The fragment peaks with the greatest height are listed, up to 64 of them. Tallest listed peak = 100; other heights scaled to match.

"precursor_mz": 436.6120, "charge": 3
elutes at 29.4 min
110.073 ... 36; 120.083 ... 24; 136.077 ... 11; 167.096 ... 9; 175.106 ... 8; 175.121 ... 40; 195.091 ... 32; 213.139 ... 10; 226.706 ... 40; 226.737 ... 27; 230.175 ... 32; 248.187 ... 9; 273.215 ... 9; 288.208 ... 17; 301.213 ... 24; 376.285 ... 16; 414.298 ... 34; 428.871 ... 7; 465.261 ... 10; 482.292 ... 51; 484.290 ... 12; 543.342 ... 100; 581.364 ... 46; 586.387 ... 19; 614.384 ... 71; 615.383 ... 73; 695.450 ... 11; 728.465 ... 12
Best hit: [TMT6plex]-ALEAIVGHLR
How sure: near certain
Error: +16.6 ppm
Backbone bonds with an ion: 9 of 9
Annotation: imm(H) (110.073), internal GH-CO (167.096), y1 (175.121), internal GH (195.091), y3^2+ (213.139), whole tag (230.175), a1 (273.215), y2 (288.208), b1 (301.213), b2 (414.298), y4-NH3 (465.261), y4 (482.292), b3 (543.342), y5 (581.364), a4 (586.387), b4 (614.384)

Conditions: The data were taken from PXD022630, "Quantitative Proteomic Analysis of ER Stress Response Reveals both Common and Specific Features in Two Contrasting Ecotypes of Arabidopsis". Sample organism: Arabidopsis thaliana. Conditions of this sample: material: whole seedlings. Digestion was done with trypsin. Fragmentation: HCD; instrument: Q Exactive.